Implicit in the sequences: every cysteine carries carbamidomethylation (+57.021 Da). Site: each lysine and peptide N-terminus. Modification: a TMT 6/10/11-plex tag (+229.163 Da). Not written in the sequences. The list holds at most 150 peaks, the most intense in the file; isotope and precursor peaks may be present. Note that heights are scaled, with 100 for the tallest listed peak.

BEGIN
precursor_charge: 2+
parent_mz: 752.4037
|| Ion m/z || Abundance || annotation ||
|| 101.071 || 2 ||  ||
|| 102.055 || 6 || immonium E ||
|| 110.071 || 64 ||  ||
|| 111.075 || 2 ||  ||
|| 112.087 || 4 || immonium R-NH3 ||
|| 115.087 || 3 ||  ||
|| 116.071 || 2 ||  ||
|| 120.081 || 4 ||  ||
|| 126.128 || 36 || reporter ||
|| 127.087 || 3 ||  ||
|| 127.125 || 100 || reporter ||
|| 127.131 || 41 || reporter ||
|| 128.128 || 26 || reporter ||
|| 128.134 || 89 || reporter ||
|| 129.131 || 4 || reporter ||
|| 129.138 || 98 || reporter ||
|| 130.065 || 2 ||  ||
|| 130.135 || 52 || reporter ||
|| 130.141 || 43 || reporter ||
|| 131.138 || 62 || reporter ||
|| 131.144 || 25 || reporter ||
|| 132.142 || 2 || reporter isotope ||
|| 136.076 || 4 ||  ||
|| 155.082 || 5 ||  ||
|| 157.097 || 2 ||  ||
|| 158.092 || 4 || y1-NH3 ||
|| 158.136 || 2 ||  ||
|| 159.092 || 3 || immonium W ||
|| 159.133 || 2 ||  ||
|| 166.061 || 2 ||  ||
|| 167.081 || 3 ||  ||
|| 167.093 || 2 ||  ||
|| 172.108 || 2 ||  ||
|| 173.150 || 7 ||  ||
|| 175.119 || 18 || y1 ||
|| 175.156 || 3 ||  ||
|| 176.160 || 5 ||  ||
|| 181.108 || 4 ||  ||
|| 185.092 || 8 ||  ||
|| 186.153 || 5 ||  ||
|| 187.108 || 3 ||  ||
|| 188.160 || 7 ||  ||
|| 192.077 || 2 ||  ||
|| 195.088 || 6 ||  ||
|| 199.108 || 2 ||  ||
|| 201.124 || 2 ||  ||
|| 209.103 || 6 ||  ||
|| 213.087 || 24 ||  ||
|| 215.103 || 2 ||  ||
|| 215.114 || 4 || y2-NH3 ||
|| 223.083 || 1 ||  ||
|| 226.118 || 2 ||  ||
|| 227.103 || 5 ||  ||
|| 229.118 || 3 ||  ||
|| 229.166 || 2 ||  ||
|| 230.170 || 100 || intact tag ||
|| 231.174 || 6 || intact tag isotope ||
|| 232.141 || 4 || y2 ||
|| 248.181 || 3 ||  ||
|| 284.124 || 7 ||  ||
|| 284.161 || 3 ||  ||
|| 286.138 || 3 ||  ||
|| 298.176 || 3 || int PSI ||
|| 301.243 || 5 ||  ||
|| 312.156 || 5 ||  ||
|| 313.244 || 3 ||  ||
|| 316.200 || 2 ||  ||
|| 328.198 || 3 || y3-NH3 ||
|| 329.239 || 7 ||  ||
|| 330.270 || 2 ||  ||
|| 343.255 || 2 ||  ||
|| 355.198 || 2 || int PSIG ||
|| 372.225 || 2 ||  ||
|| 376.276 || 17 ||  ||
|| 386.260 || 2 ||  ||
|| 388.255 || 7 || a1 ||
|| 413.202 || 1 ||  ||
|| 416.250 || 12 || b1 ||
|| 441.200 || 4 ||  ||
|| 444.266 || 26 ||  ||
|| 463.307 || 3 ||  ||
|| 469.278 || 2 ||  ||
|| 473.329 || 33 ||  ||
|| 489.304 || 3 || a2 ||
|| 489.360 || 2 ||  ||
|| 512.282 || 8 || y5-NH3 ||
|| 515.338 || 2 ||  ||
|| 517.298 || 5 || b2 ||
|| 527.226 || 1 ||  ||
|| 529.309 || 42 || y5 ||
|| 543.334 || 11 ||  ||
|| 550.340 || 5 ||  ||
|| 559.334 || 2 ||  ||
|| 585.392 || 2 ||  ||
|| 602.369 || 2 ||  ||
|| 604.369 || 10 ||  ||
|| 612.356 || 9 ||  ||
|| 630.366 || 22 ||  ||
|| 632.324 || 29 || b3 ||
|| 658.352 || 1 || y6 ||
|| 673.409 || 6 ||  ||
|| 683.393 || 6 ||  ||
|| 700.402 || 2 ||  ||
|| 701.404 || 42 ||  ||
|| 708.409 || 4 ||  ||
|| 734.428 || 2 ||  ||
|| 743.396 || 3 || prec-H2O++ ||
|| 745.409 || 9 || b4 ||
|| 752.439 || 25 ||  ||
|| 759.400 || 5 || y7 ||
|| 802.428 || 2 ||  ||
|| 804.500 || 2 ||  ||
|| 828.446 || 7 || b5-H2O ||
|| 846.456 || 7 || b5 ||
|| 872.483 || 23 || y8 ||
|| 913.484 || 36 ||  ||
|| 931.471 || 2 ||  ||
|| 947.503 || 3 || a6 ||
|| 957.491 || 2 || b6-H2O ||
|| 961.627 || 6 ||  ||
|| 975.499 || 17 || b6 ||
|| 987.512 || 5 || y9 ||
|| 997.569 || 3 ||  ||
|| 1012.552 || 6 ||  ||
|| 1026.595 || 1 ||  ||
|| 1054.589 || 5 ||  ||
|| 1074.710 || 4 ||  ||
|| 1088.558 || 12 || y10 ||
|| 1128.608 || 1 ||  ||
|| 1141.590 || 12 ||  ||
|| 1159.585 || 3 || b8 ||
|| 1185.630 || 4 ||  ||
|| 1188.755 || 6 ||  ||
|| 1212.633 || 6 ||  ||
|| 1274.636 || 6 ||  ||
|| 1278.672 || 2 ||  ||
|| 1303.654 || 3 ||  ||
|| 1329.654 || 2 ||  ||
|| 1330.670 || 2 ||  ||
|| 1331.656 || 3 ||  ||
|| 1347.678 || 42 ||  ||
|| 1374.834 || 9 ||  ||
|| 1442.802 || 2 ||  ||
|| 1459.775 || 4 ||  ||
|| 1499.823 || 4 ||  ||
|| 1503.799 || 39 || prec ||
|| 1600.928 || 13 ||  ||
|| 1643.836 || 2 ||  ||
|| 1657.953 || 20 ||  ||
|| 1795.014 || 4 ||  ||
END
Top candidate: WTDITEPSIGR (99%)
Modified residues: only the fixed ones | Monoisotopic mass: 1502.7932 Da | Explained intensity: 58% | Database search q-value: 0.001 | Protein match: Nidogen-1 (NID1, P14543) | Position in protein: 994-1004 | Protein's organism: Homo sapiens | Neutral mass: 1502.793 Da | Termini: one end was not made by the enzyme | Residues whose order the peaks leave open: P7-S8

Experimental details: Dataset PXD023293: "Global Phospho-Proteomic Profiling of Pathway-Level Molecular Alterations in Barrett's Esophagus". The sample material stems from Homo sapiens. The sample: material: esophageal biopsy; multiplexed: Barrett's esophagus, paired adjacent normal and non-Barrett's control biopsies. The sample was digested using trypsin. The instrument in this experiment was Q Exactive HF-X. The peak lists were processed by MaxQuant, which moves fragments of known charge to their 1+ m/z.